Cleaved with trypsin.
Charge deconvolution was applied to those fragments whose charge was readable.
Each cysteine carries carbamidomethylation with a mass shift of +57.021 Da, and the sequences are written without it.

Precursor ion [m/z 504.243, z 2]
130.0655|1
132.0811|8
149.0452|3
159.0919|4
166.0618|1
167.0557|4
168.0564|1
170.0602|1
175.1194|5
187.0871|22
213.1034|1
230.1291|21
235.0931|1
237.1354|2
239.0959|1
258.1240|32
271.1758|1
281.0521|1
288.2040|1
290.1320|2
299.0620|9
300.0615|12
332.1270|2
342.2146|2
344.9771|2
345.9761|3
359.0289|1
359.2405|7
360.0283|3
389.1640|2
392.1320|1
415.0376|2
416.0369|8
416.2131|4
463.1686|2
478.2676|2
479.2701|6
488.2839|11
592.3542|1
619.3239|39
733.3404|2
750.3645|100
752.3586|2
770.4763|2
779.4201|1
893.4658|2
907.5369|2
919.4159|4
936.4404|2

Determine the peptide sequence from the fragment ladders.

Precursor m/z 504.243 at 2+ works out to 1006.471 Da neutral mass.

y ions, from the C-terminus, starting at water plus a proton (19.018):
y1 175.1194: +156.1016 = R
y2 288.2040: +113.0846 = L/I
y3 359.2405: +71.0365 = A
y4 488.2839: +129.0434 = E
y5 619.3239: +131.0400 = M
y6 750.3645: +131.0406 = M
y7 936.4404: +186.0759 = W
Going from the last y ion to the whole peptide (MH+): 71.04 = A

Start at 1.007 (a proton) and follow the b series from the N-terminus:
b2 258.1240: +257.1167 = tentatively A + W, or E + Q, order unknown
b3 389.1640: +131.0400 = M

With a calculated mass of 1006.473 Da, AWMMEALR is the matched peptide. The ladders do not distinguish L from I.

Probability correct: 0.99
Interpreted peaks: 750.3645 y6 | 619.3239 y5 | 258.1240 b2 | 230.1291 a2 | 488.2839 y4 | 359.2405 y3 | 175.1194 y1 | 919.4159 y7-NH3 | 159.0919 immonium W | 936.4404 y7 | 389.1640 b3 | 733.3404 y6-NH3 | 463.1686 internal MMEA | 342.2146 y3-NH3 | 332.1270 internal MEA | 392.1320 internal MME | 288.2040 y2 | 271.1758 y2-NH3